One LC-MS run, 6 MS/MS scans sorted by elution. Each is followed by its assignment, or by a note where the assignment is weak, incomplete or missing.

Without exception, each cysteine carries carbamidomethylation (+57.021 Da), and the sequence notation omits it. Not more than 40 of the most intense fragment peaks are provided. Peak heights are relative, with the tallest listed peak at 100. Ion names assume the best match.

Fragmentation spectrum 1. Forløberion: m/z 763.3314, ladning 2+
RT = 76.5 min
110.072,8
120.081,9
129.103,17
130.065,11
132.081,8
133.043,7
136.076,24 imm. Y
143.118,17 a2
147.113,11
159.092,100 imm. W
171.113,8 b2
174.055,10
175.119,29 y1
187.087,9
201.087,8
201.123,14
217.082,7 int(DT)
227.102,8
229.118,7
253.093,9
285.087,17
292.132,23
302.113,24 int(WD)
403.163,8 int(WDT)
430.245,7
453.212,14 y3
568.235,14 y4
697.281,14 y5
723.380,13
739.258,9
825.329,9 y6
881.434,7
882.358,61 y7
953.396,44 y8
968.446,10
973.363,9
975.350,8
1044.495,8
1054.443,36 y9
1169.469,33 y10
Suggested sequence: GLWDTAGQEDYDR [99%]
Formula: C65H92N18O25

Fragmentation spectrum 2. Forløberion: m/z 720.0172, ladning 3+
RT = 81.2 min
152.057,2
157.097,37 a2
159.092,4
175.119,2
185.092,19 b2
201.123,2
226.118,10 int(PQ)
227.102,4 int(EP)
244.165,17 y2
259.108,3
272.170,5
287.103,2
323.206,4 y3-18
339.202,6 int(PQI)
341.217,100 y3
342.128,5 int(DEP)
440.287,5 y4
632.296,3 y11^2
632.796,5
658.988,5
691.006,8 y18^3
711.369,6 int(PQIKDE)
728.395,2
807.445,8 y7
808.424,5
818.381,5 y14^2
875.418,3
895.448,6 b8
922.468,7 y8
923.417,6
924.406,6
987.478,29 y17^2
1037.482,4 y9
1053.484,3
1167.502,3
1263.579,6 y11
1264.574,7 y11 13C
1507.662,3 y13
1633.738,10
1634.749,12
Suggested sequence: SPPQIKDEPEDDGYFVPPK [99%]
Formula: C98H144N22O33
Protein's organism: Homo sapiens

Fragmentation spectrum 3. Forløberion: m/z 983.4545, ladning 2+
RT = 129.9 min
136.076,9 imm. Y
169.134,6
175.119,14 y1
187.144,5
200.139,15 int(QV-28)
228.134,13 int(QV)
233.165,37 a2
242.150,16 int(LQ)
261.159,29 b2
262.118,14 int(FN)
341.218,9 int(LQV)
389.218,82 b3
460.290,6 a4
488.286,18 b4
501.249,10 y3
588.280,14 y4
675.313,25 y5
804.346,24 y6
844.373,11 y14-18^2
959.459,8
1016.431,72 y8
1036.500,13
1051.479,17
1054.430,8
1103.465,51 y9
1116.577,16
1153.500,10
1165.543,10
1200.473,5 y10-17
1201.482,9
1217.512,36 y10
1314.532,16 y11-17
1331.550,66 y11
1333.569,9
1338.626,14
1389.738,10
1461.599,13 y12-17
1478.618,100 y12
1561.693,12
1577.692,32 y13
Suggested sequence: FLQVFNNSPDESSYYR [99%]
Formula: C89H124N22O29

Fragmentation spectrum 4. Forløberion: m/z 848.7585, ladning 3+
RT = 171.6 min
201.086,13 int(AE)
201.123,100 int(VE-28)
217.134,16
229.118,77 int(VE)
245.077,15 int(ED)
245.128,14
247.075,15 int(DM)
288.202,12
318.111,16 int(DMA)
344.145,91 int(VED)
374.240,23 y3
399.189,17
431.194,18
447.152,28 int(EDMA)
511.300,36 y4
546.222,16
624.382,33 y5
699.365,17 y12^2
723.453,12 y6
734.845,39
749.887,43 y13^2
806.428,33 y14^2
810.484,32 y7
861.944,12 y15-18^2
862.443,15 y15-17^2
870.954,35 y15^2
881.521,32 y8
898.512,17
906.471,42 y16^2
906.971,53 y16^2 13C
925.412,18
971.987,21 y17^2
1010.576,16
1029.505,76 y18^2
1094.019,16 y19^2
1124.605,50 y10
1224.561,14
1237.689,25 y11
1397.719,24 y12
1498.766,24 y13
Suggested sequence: [Carbamyl]-SKVEDMAELTCLNEASVLHNLK [80%]; else SK[Carbamyl]VEDMAELTCLNEASVLHNLK [10%]
The site of the modification is ambiguous.

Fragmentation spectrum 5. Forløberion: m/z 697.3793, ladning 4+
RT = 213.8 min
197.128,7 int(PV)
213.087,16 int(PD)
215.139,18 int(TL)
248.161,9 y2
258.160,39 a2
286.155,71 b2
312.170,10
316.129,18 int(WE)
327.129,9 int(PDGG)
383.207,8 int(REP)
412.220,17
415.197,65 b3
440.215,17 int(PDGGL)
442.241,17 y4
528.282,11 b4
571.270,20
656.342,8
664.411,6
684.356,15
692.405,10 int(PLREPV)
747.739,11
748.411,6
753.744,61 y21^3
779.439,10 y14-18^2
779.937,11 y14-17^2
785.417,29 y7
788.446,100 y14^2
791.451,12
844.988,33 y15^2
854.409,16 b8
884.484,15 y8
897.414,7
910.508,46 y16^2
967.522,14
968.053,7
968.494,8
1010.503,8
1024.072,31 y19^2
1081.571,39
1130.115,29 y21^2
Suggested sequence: VWEIPDGGLMLPLREPVVTLEGHTK [99%]
Formula: C127H204N32O36S
Protein's organism: Homo sapiens

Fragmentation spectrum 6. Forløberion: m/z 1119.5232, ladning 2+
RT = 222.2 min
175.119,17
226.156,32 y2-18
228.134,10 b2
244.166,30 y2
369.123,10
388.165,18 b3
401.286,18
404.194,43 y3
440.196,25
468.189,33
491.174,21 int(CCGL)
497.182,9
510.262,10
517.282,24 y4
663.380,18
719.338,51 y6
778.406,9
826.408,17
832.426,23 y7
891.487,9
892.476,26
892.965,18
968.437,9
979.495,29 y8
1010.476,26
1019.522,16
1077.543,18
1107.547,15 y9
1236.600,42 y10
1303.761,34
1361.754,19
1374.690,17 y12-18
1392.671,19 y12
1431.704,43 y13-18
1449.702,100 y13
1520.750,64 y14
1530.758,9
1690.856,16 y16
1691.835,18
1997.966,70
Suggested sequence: LNCCGLAGGVEQFISDICPK [99%]
Formula: C94H152N26O31S3
Protein's organism: Homo sapiens

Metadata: The sample was sourced from Homo sapiens. Sample details: material: peripheral blood mononuclear cell nuclear extract; treatment: none (nuclear proteome); extract: nuclear extract, FASP digest; method: label-free, SAX fractionation; fraction: SAX pH 3. The method of fragmentation was HCD.